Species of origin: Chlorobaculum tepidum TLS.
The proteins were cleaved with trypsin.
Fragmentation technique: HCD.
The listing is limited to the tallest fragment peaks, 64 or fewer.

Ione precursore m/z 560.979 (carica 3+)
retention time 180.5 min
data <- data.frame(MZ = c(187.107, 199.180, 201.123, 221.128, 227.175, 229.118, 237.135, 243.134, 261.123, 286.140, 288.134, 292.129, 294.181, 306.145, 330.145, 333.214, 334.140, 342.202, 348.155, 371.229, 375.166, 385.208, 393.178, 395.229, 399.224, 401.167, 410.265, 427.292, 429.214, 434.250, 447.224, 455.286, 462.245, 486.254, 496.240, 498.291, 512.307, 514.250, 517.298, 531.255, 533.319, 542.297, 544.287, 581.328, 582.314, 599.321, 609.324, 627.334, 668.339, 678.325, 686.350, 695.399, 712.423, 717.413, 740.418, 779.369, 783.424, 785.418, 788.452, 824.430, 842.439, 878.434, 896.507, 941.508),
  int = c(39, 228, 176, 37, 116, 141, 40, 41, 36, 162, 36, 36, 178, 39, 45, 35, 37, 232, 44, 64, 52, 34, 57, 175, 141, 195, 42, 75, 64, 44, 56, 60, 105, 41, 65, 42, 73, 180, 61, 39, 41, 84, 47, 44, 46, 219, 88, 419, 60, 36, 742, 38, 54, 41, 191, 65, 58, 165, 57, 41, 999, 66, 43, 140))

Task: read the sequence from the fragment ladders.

Precursor at m/z 560.979 and 3+, hence neutral mass 1679.915 Da.

For the y series, read from the C-terminus and start from water plus a proton (19.018):
y2 294.181: +275.163 = perhaps F + K (order unknown)
y3 395.229: +101.048 = T
y4 542.297: +147.068 = F
y5 599.321: +57.024 = G
y6 686.350: +87.029 = S
y7 785.418: +99.068 = V
y8 842.439: +57.021 = G
y9 941.508: +99.069 = V
Step from the final y ion to the whole peptide (MH+): 739.41 = an unresolved gap

b ladder (N-terminus first), start = proton (1.007):
b2 227.175: +226.168 = maybe L/I + L/I
b3 342.202: +115.027 = D
b4 455.286: +113.084 = L/I
b5 512.307: +57.021 = G
b6 627.334: +115.027 = D
b7 740.418: +113.084 = L/I
b? 896.507: +156.089 = perhaps R, or G + V (order unknown)

These steps get as far as <226.168>DLGDLVGVSGFT<275.163>, leaving the gaps open. L is written for L/I.

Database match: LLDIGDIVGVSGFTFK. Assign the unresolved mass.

Gap 226.168 -> LL (226.168)
Gap 275.163 -> FK (275.163)
Calculated mass 1679.913 Da; observed 1679.915 Da.

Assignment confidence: confident
Fragment ions: internal VS = 187.107; a2 = 199.180; internal LD-CO = 201.123; b2 = 227.175; internal LD = 229.118; internal DIG = 286.140; internal GFT-H2O = 288.134; internal SGF = 292.129; y2 = 294.181; internal GFT = 306.145; b3 = 342.202; internal GDIV = 385.208; internal SGFT = 393.178; y3 = 395.229; internal LDIG = 399.224; internal DIGD = 401.167; a4 = 427.292; b4 = 455.286; b5 = 512.307; y4 = 542.297; y5 = 599.321; b6-H2O = 609.324; b6 = 627.334; y6-H2O = 668.339; y6 = 686.350; a7 = 712.423; b7 = 740.418; y7 = 785.418; y8-H2O = 824.430; y8 = 842.439; b9 = 896.507; y9 = 941.508